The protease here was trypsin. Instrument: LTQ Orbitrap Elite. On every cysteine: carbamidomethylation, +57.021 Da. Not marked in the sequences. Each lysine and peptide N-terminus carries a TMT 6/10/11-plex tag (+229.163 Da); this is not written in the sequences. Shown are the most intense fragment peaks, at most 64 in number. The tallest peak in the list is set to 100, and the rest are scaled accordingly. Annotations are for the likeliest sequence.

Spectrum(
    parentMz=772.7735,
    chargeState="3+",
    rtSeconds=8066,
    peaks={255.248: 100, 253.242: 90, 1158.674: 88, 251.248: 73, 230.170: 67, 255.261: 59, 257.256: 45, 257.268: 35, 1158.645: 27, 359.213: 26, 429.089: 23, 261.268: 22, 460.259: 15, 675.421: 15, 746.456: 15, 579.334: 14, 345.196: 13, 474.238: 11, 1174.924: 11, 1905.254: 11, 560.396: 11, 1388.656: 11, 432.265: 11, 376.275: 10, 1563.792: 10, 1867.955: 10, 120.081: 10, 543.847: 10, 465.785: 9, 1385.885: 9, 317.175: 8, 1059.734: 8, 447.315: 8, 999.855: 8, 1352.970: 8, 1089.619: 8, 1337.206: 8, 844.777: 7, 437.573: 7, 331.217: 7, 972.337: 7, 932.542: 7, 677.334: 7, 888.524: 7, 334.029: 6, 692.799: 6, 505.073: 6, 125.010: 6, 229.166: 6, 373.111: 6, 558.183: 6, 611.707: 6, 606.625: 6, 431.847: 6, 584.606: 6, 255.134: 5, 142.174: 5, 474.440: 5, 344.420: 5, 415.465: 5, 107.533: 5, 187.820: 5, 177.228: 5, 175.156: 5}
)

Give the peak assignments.
1158.674  b6
230.170  whole tag
675.421  y4
746.456  y5
345.196  b1
474.238  b2
560.396  y3
376.275  y1
465.785  b4(2+)
447.315  y2
932.542  y6

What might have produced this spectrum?
1. DEVKLDPEWADLAK (0.99)

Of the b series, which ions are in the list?
b1, b2, b4 and b6.

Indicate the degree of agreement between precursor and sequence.
We calculate m/z 772.7733, so the error is +0.2 ppm.

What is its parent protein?
Methylmalonyl-CoA mutase, mitochondrial (A0A3Q2CXV4), residues 39 to 52.

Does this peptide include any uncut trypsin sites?
missed=1; after K4.